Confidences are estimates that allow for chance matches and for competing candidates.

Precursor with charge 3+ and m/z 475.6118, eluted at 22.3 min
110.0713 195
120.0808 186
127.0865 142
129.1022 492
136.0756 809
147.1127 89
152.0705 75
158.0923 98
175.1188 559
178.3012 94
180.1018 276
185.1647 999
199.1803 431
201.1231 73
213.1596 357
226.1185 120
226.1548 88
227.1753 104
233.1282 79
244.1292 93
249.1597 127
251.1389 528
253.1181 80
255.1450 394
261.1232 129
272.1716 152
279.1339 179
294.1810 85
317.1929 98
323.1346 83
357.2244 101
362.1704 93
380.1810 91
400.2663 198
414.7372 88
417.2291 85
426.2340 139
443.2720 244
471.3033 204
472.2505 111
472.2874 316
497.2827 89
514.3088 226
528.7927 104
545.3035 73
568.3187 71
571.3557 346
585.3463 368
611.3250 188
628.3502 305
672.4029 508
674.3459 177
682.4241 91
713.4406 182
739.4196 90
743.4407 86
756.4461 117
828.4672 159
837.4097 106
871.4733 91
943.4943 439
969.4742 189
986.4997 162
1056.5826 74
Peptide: not identified
Neutral mass: 1423.814 Da

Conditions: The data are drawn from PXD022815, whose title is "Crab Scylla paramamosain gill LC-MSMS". Organism(s): Scylla paramamosain. Proteins were subjected to digestion with trypsin. MS instrument: Orbitrap Fusion Lumos | fragmentation: HCD.